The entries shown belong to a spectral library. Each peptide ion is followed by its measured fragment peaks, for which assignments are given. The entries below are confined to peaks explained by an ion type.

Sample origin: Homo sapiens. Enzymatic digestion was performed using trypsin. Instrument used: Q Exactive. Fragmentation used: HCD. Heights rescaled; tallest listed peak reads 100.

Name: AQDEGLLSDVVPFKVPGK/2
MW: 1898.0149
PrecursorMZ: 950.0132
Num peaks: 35
101.071 6 imm. Q
102.055 6 imm. E
120.081 11 imm. F
129.102 34 y1-H2O
130.086 10 y1-NH3
147.113 13 y1
155.081 5 int PG
183.076 8 b2-NH3
200.103 15 b2
204.134 13 y2
283.176 5 y3-H2O
300.154 8 int EGL
301.187 100 y3
302.097 16 int DEG
315.129 14 b3
373.223 33 int PFK
400.255 20 y4
415.182 11 int DEGL
472.291 47 int VPFK
501.193 6 b5
528.349 5 y5
586.280 11 a6
614.276 12 b6
727.362 7 b7
772.469 64 y7
871.543 15 y8
970.606 9 y9
1028.484 8 b10
1085.635 13 y10
1127.546 10 b11
1172.668 34 y11
1285.747 31 y12
1455.844 8 y14
1580.822 8 b15-H2O
1598.841 18 b15
Chance of being right: 99%

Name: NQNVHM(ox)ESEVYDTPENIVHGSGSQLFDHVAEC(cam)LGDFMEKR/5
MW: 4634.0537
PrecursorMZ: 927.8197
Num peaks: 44
110.071 12 imm. H
136.075 54 imm. Y
175.119 15 y1
217.082 14 int ES
226.082 13 b2-NH3
243.109 24 b2
279.097 14 int YD
303.213 16 y2
341.145 11 int PEN
380.145 11 int YDT
454.229 8 int PENI
469.692 8 b8-H2O 2+
478.697 12 b8 2+
534.213 30 b9-H2O 2+
543.219 58 b9 2+
592.752 22 b10 2+
710.364 23 y5
731.796 8 b12 2+
782.323 9 b13 2+
796.371 20 y13 2+
840.717 12 y22 3+
869.355 14 b7
882.412 22 y7
949.448 8 y25 3+
956.387 9 b8
995.493 8 y8
1021.433 8 b9-CH4SO
1024.813 85 y27 3+
1058.496 34 y28 3+
1068.407 13 b9-NH3
1085.427 56 b9
1096.838 46 y29 3+
1120.506 13 b10-CH4SO
1151.194 41 y30 3+
1151.527 100 y30 3+ isotope
1155.524 12 y9
1184.212 12 y31 3+
1184.499 48 b10
1192.041 30 y21 2+
1260.572 36 y22 2+
1284.568 12 y10
1310.103 21 y23 2+
1355.606 39 y11
1454.673 9 y12
Chance of being right: 99%

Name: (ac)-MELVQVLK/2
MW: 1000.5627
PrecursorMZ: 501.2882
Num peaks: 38
101.071 8 imm. Q
102.055 55 imm. E
104.053 64 imm. M
129.102 14 y1-H2O
130.086 20 y1-NH3
146.063 100 a1
147.113 43 y1
174.058 87 b1
185.165 8 int LV-CO
200.139 6 int VQ-CO
213.160 7 int LV
215.139 18 int EL-CO
225.123 5 int EL-H2O
228.134 44 int VQ
242.186 6 y2-H2O
243.134 12 int EL
260.197 38 y2
285.090 2 b2-H2O
285.186 3 y5-NH3 2+
293.699 6 y5 2+
303.100 61 b2
324.191 13 int ELV-H2O
327.202 24 int VQV
341.218 36 int LVQ
342.202 7 int ELV
359.265 41 y3
388.189 7 a3
416.184 25 b3
440.286 19 int LVQV
469.313 16 y4-H2O
470.260 15 int ELVQ
470.297 30 y4-NH3
487.323 52 y4
515.253 11 b4
586.391 89 y5
699.475 58 y6
810.507 15 y7-H2O
828.517 62 y7
Chance of being right: 99%

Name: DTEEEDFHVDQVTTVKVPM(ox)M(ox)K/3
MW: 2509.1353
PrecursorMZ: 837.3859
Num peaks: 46
102.055 20 imm. E
110.071 21 imm. H
129.102 64 y1-H2O
130.086 12 y1-NH3
147.112 17 y1
189.087 47 a2
199.071 37 b2-H2O
217.082 39 b2
231.097 8 int TE
241.082 11 int EE-H2O
259.092 16 int EE
294.148 12 y2
328.113 40 b3-H2O
346.124 16 b3
457.155 8 b4-H2O
474.237 77 y4-CH4SO
475.166 18 b4
533.784 9 y9 2+
538.235 100 y4
573.307 18 y5-CH4SO
637.304 26 y5
673.264 11 b11 2+
701.400 22 y6-CH4SO
719.231 8 b6
765.399 30 y6
790.925 15 y14-CH4SO 2+
800.469 13 y7-CH4SO
816.048 22 precursor-CH4SO 3+
822.925 17 y14 2+
831.711 8 precursor-NH3 3+
864.465 15 y7
896.457 14 y15 2+
901.514 18 y8-CH4SO
965.513 19 y8
986.489 10 y17-CH4SO 2+
1002.566 20 y9-CH4SO
1003.365 10 b8
1018.492 10 y17 2+
1051.013 10 y18-CH4SO 2+
1066.563 21 y9
1083.018 9 y18 2+
1102.427 11 b9
1217.456 18 b10
1344.719 8 y12-CH4SO
1345.519 27 b11
1444.592 15 b12
Chance of being right: 99%

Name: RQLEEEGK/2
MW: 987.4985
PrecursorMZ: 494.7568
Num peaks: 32
101.107 5 imm. K
102.055 28 imm. E
129.102 85 y1-H2O
130.086 37 y1-NH3
147.113 40 y1
186.124 23 y2-H2O
187.108 11 y2-NH3
204.134 100 y2
259.092 5 int EE
285.166 7 b2
315.165 24 y3-H2O
333.176 16 y3
370.255 6 a3
398.251 13 b3
444.208 8 y4-H2O
462.218 11 y4
485.751 18 precursor-H2O 2+
486.244 22 precursor-NH3 2+
499.297 9 a4
510.267 6 b4-NH3
527.292 47 b4
628.340 24 a5
639.307 7 b5-NH3
656.335 73 b5
704.343 6 y6
757.381 60 a6
768.349 10 b6-NH3
785.377 97 b6
814.402 21 a7
824.388 7 b7-H2O
825.373 5 b7-NH3
842.398 67 b7
Chance of being right: 99%